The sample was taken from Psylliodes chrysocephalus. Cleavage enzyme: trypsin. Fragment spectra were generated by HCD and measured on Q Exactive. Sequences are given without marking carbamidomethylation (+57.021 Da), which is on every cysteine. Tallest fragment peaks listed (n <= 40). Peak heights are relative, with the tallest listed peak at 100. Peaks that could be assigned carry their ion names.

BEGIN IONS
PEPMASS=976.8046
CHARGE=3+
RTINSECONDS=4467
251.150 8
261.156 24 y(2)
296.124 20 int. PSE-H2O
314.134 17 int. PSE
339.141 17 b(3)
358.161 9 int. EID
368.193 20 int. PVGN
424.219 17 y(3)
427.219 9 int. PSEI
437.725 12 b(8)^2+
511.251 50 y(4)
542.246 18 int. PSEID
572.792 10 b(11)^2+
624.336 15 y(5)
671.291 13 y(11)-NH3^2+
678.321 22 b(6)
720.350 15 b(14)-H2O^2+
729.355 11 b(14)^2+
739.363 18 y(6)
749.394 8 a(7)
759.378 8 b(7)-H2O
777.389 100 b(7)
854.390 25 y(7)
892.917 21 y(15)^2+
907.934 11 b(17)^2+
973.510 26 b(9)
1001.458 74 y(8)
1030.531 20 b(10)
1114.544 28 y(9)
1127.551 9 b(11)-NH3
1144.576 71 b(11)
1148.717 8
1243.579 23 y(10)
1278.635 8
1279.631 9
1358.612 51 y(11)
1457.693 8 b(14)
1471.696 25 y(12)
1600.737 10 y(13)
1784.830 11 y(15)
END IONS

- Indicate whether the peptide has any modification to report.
  No, none.

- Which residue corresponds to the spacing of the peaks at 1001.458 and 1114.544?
  With a residue mass of 113.084, leucine or isoleucine (L/I) matches the gap of 113.086.

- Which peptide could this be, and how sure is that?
  - NSHPIEVPVGNPSEIDEIFDDISYNK 0.99